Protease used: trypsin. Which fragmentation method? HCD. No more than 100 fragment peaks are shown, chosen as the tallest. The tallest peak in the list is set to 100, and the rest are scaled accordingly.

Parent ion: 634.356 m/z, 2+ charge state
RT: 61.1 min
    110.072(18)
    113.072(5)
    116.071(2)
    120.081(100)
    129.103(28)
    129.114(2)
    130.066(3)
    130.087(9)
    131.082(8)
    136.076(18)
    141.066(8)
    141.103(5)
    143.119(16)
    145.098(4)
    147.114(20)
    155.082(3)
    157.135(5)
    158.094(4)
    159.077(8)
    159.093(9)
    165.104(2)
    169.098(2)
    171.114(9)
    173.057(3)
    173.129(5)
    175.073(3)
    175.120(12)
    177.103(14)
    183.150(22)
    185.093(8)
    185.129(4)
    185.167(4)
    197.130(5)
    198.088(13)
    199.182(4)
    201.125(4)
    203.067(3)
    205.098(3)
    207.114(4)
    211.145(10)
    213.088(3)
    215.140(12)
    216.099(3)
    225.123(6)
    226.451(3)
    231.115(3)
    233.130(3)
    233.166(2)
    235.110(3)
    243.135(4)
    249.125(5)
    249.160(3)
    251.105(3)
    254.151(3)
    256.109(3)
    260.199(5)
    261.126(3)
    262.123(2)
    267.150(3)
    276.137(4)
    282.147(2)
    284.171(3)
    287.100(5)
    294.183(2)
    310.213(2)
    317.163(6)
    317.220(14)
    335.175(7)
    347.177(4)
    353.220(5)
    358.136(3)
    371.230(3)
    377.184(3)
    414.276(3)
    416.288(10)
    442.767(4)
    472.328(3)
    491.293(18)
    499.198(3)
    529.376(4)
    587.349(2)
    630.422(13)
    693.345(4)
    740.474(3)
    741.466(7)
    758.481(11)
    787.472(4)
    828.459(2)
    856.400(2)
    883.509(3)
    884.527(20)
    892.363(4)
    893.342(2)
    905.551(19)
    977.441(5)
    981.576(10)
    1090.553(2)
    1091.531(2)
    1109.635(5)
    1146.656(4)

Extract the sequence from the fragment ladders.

The neutral mass is 1266.697 Da for the 2+ precursor at m/z 634.356.

y series read C-terminus first; origin at water plus a proton (19.018):
y1 147.114: +128.096 = K
y2 260.199: +113.085 = L/I
y3 317.220: +57.021 = G
y4 416.288: +99.068 = V
y5 529.376: +113.088 = L/I
y6 630.422: +101.046 = T
y7 758.481: +128.059 = Q
y8 905.551: +147.070 = F
y10 1109.635: +204.084 = a gap that fits F + G (order open)
What remains between the final y ion and the whole peptide (MH+)? 158.07 = a gap that fits A + S, or G + T (order open)

b ladder (N-terminus first), start = proton (1.007):
b2 159.077: +158.070 = a gap that fits A + S, or G + T (order open)
b3 216.099: +57.022 = G

Across the two ladders, b 216.099 to the complement of y 905.551: 147.06 = F

Combined: [gap 158.070]GFFQTLVGLK. These steps give only the mass of each gap. Any L could be I.

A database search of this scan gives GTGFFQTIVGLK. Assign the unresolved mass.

158.070 Da is GT, whose residues add up to 158.069.
Calculated mass 1266.697 Da; observed 1266.697 Da.

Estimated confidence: 0.99
Assigned peaks:
y(1): 147.114
y(2): 260.199
y(3): 317.220
y(4): 416.288
y(5): 529.376
y(6): 630.422
y(7): 758.481
y(8): 905.551
y(10): 1109.635
b(2): 159.077
b(3): 216.099
y(1)-H2O: 129.103
y(1)-NH3: 130.087
y(7)-H2O: 740.474
y(7)-NH3 2+: 371.230
b(2)-H2O: 141.066
b(3)-H2O: 198.088
a(2): 131.082
internal FQT: 377.184
immonium F: 120.081